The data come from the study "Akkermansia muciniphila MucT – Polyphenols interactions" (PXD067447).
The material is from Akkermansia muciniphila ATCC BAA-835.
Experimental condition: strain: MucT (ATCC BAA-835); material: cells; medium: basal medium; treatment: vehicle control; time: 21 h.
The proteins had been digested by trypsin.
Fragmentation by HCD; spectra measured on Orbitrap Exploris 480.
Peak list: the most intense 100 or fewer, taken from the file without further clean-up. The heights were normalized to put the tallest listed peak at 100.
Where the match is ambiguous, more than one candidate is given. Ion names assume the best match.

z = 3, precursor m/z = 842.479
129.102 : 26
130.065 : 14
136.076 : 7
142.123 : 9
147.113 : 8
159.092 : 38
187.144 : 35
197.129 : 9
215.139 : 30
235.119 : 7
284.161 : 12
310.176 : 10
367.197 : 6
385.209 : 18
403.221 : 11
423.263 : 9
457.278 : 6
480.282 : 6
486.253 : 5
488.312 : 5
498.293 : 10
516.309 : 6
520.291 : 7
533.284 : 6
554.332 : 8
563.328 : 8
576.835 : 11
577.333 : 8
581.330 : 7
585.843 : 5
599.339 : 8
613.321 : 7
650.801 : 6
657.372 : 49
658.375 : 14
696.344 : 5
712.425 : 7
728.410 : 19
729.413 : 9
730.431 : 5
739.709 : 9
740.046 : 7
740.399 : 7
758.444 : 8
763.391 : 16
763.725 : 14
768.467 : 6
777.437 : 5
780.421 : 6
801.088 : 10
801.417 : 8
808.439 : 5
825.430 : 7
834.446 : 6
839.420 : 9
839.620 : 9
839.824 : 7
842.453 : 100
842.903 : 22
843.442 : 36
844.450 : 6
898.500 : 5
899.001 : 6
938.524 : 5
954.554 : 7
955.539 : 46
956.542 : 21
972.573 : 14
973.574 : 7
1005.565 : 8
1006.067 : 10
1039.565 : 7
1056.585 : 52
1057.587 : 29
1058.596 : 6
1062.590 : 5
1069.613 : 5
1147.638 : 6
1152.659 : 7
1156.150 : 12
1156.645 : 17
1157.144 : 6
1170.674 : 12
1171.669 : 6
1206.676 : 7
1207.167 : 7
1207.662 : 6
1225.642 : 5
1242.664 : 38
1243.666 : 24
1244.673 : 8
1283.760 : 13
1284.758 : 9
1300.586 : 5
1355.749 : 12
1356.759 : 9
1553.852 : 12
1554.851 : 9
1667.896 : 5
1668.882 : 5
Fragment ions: 147.113 [y1] | 310.176 [y2] | 423.263 [y3] | 657.372 [y5] | 728.410 [y6] | 955.539 [y8] | 1056.585 [y9] | 1242.664 [y10] | 1355.749 [y11] | 1553.852 [y13] | 777.437 [y13^2] | 1667.896 [y14] | 834.446 [y14^2] | 898.500 [y15^2] | 1005.565 [y17^2] | 1156.150 [y20^2] | 1206.676 [y21^2] | 215.139 [b2] | 403.221 [b4] | 516.309 [b5] | 730.431 [b7] | 972.573 [b9] | 1170.674 [b11] | 585.843 [b11^2] | 1283.760 [b12] | 129.102 [y1-H2O] | 825.430 [y7-NH3] | 938.524 [y8-NH3] | 1039.565 [y9-NH3] | 520.291 [y9-NH3^2] | 1225.642 [y10-NH3] | 613.321 [y10-NH3^2] | 1147.638 [y20-NH3^2] | 197.129 [b2-H2O] | 284.161 [b3-H2O] | 385.209 [b4-H2O] | 498.293 [b5-H2O] | 599.339 [b6-H2O] | 712.425 [b7-H2O] | 954.554 [b9-H2O] | 1152.659 [b11-H2O] | 576.835 [b11-H2O^2] | 187.144 [a2] | 488.312 [a5] | 235.119 [PH internal] | 457.278 [TLKN internal] | 136.076 [Imm-Y] | 159.092 [Imm-W] | 577.333 [b11-H2O^2 M+1] | 658.375 [y5 M+1] | 729.413 [y6 M+1] | 899.001 [y15^2 M+1] | 956.542 [y8 M+1] | 973.574 [b9 M+1] | 1006.067 [y17^2 M+1] | 1057.587 [y9 M+1] | 1058.596 [y9 M+2] | 1156.645 [y20^2 M+1] | 1157.144 [y20^2 M+2] | 1171.669 [b11 M+1] | 1243.666 [y10 M+1] | 1244.673 [y10 M+2] | 1284.758 [b12 M+1] | 1356.759 [y11 M+1] | 1554.851 [y13 M+1]
Proposed sequence: ITSTLTLKNPTLWTLNAPHLYK
ID confidence: secure, 99%
Modifications: none; Formula: C118H189N29O32; Intensity explained: 68%; Protein: Glycoside hydrolase family 2 sugar binding (Amuc_0290, B2UMS6); Observed mass: 2524.415 Da